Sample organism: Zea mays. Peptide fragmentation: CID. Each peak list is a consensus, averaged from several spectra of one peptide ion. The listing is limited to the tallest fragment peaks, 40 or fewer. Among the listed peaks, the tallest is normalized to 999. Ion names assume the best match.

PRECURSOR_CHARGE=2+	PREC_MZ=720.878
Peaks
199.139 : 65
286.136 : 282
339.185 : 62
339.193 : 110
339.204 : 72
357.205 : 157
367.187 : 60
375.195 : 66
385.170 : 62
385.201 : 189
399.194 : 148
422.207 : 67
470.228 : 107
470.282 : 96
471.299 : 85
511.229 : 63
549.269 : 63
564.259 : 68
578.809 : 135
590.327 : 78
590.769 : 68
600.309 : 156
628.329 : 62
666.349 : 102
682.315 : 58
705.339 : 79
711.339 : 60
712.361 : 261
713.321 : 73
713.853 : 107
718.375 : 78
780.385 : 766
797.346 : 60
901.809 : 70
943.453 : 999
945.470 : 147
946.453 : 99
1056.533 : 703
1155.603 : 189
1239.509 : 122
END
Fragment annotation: 399.194 is y3 +HDK, 470.228 is y4 +A, 666.349 is y6 +PV, 780.385 is y8 +GG, 943.453 is y9 +Y, 1056.533 is y10 +I, 1155.603 is y11 +V, 286.136 is b3 +EGV, 385.201 is b4 +V, 718.375 is b7 +IYG, 357.205 is a4, 712.361 is p-NH3++, 199.139 is internal VV
Sequences that fit:
* EGVVIYGGPVAHDK (firm)
Monoisotopic mass: 1439.7409 Da; Intensity explained: 64%; Bonds covered: 8 of 13; Order not shown by the fragments: E1-V3, P9-V10, H12-K14